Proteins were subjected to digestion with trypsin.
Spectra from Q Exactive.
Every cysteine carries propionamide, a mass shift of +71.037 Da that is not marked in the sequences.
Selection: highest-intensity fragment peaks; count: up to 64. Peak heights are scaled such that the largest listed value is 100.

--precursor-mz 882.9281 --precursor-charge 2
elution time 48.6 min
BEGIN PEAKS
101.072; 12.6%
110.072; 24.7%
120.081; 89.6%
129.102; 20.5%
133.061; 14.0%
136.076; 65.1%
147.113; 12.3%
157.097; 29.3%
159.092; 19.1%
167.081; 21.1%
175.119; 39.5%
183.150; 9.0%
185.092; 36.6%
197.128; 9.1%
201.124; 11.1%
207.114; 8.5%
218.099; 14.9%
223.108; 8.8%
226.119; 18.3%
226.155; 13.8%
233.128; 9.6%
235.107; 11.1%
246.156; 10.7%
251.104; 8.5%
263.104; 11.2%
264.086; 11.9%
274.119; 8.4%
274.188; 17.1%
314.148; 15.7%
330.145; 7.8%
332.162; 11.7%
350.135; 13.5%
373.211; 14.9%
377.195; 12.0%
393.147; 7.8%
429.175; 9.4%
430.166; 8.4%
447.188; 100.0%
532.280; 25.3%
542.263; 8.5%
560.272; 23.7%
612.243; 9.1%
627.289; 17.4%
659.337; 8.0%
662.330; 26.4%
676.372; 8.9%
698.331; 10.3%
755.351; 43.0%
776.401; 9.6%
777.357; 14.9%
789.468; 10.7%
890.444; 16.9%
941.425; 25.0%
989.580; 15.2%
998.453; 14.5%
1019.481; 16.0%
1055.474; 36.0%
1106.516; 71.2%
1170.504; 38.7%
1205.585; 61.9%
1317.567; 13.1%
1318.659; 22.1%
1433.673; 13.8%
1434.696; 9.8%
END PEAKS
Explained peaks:
* 175.119 = y1
* 274.188 = y2
* 662.330 = y5
* 777.357 = y6
* 890.444 = y7
* 1019.481 = y8
* 1106.516 = y9
* 1205.585 = y10
* 1318.659 = y11
* 185.092 = b2
* 332.162 = b3
* 447.188 = b4
* 560.272 = b5
* 659.337 = b6
* 167.081 = b2-H2O
* 314.148 = b3-H2O
* 429.175 = b4-H2O
* 542.263 = b5-H2O
* 157.097 = a2
* 532.280 = a5
* 207.114 = internal SF-CO
* 235.107 = internal SF
* 263.104 = internal FD
* 350.135 = internal SFD
* 101.072 = imm. Q
* 120.081 = imm. F
Best candidate: PSFDIVSEIDMQEVR (0.99)
Modified residues: none
Chemical formula: C76H121N19O27S
Mass error: +0.9 ppm
Backbone bonds with an ion: 11 of 14
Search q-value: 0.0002
Stretches of unproven order: P1-S2, M11-E13